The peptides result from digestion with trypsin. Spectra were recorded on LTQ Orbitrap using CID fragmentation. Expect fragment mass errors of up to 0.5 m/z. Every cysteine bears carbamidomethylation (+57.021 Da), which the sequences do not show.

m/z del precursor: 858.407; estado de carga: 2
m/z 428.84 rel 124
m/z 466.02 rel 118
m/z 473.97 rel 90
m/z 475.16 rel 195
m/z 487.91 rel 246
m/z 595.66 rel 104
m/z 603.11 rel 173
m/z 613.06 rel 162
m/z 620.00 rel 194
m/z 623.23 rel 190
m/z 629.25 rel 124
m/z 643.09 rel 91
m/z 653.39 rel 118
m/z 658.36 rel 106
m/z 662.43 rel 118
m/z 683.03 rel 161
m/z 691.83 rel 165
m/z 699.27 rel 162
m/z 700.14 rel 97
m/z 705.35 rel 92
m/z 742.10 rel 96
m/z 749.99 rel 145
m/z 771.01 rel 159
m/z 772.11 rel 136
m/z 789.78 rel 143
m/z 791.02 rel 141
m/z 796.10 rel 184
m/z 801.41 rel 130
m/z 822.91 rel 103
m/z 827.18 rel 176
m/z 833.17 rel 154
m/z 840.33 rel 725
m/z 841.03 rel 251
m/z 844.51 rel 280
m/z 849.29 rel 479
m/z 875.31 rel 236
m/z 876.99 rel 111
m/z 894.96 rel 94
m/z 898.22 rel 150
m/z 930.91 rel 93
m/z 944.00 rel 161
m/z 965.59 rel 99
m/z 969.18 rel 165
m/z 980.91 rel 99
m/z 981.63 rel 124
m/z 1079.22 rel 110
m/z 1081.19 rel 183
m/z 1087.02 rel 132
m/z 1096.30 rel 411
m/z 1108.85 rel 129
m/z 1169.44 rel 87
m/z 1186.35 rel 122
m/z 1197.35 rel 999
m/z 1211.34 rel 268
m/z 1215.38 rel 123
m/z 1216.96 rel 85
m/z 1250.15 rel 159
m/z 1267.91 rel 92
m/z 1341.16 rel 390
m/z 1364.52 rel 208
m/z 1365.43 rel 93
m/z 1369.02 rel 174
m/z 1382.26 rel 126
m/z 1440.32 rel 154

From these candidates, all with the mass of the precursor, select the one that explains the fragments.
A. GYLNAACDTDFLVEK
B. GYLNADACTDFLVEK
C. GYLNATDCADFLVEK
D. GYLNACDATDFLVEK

GYLNATDCADFLVEK (C). Count of matched b and y ions: 8 for A, 9 for B, 12 for C and 8 for D.

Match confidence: secure, 99%
Interpreted peaks:
ion	m/z
y10	1197.35
precursor-H2O²⁺	849.29
y9	1096.30
b12	1341.16
y4	487.91
b6	620.00
b10	1081.19
b6-NH3	603.11
y12²⁺	691.83
b13	1440.32
y6	749.99
y12	1382.26
y9-NH3	1079.22
b8	894.96